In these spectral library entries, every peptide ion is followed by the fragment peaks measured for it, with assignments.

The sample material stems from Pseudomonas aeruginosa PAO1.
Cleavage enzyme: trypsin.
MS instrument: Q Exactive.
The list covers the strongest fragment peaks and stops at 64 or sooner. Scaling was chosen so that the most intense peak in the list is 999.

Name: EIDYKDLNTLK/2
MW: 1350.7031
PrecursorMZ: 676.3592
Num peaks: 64
155.0701 19
170.1175 22
175.1190 199
187.1440 28
197.1285 308
201.1227 155 ID-CO internal
215.1187 36
215.1389 999 a2
225.1231 222 b2-H2O
229.1179 90 ID internal
242.1493 20
243.1338 211 b2
244.1326 43
251.1024 130
260.1971 155 y2
273.2963 20
292.1656 112 YK internal
329.1828 26 LNT internal
340.1495 246 b3-H2O
357.2157 24 KDL internal
358.1604 114 b3
359.2657 29
361.2432 40 y3
407.1937 34 DYK internal
416.2590 221
426.1978 30
444.2077 34 DLNT internal
453.1597 92
454.2283 30
475.2235 25
475.2883 85 y4
497.7810 177 y8++
522.2206 78 DYKD internal
546.2874 39 y9-H2O++
554.2952 34
555.2928 144 y9++
560.8288 32
561.3269 155
572.3024 27
588.3762 146 y5
611.8353 116 y10++
619.8021 400
667.3523 136 parent-H2O++
667.8569 175 parent-NH3++
668.3295 89
668.7988 76
685.3952 41 y6-H2O
703.3975 373 y6
735.3586 33
746.3329 81 b6-H2O
764.3417 44 b6
823.3418 44
831.4987 256 y7
832.4882 117
850.3923 46
901.4691 87
938.3679 201
994.5557 161 y8
995.5385 140
1074.5144 36 b9-H2O
1092.5409 106
1109.5918 345 y9
1151.5347 33
1179.5062 34
Confidence: confident, 99%

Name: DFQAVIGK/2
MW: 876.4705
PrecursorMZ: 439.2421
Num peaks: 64
155.0807 22
159.0760 134
159.0910 78
171.1125 36 AV internal
172.0750 38
172.1072 16 QA-CO internal
173.0919 25
175.0862 140
175.1186 38
182.0920 14
183.0760 15
185.1640 33
186.1229 75 y2-H2O
187.0706 38
187.1073 26 y2-NH3
187.1441 14
190.0855 53
200.1023 86 QA internal
204.1338 430 y2
215.1380 13
217.0963 78
218.0810 23
218.1492 49
235.1070 999 a2
245.0905 47 b2-H2O
254.1490 14
258.1437 14
262.1174 16
263.1021 110 b2
271.1759 12
276.1318 26 FQ internal
280.1292 14
281.1597 42
282.1438 41
284.1238 27
299.1679 161
304.1277 16
305.7004 13
317.2174 318 y3
356.1214 13
359.1327 48
391.1585 51 b3
394.2418 13
395.2279 13
412.2537 12 QAVI internal
416.2866 98 y4
428.2480 31
456.2404 14
462.1963 50 b4
487.3228 222 y5
494.2589 35
527.3287 27
541.3313 25
546.2923 29
597.3658 51
598.3552 211 y6-NH3
609.2854 33
615.3814 128 y6
680.3265 55
689.3592 36
690.3696 47
691.4181 35
716.4042 30
777.3774 14
Confidence: confident, 99%

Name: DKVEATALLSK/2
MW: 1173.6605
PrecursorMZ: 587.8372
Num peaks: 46
155.0810 93
158.0917 40
159.0762 38
173.0917 261
175.1183 441
184.1084 42
200.1006 52
201.0866 65
201.1225 53
207.1124 44
209.0351 45
209.0913 187
226.1181 596 b2-H2O
234.1443 274 y2
244.1285 293 b2
249.1592 719
256.1634 53
276.1658 70
277.1539 202
301.6468 223
325.1850 110 b3-H2O
343.1964 91 b3
347.2274 59 y3
348.1935 84
355.1583 52
357.2098 61 KVE internal
409.2187 241
454.2261 56 b4-H2O
486.2507 68
505.2365 93
524.2499 94
581.3290 57
602.2889 999
628.2964 59
662.3097 73
680.3328 555
703.4375 106 y7
763.3712 197
827.3717 162
832.4729 423 y8
834.4072 606
898.4064 298
899.3988 192
931.5493 242 y9
942.4293 173
997.4783 79
Confidence: confident, 99%